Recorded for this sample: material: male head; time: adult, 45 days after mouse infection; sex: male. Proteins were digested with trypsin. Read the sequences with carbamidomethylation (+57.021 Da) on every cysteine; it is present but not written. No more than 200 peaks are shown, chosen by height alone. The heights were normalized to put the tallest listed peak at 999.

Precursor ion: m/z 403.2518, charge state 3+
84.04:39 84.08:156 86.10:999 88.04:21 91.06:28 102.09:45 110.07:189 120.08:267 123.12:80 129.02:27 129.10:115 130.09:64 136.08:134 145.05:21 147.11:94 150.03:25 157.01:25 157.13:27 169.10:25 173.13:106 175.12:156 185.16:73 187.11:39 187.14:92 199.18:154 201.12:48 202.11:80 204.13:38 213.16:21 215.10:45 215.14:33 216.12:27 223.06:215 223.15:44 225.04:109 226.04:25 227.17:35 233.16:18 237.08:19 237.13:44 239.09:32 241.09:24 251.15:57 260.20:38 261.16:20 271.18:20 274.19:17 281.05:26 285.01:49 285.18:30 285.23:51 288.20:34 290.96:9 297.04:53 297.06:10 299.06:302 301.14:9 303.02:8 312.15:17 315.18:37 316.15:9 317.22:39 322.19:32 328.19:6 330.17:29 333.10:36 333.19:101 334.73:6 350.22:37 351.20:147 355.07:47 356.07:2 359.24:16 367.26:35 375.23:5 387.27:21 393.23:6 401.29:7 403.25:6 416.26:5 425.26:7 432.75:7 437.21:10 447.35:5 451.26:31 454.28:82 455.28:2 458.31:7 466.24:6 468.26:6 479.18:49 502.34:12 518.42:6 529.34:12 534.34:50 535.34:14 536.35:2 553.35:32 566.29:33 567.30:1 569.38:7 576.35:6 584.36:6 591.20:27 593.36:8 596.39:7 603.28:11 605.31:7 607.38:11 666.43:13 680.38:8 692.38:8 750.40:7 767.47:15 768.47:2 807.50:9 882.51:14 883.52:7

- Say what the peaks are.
  147.11 y1
204.13 y2
317.22 y3
454.28 y4
553.35 y5
666.43 y6
767.47 y7
882.51 y8
227.17 b2
129.10 y1-18
130.09 y1-17
187.11 y2-17
375.23 y7-18^2+
432.75 y8-18^2+
199.18 a2
403.25 precursor^3+
316.15 internal VDT
350.22 internal LVH
451.26 internal TLVH
84.08 K-17 immonium
86.10 L/I immonium
88.04 D immonium
110.07 H immonium
455.28 y4 iso1
883.52 y8 iso1

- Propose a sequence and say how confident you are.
  LLVDTLVHIGK
Confidence: 0.99

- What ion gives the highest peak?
  Peak m/z 86.10 -> L/I immonium: the immonium ion of leucine or isoleucine.

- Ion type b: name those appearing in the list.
  b2.

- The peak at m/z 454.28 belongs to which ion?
  The peak at m/z 454.28 belongs to y4, i.e. the last 4 residues (HIGK), charge 1+.

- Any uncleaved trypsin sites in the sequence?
  Count: 0.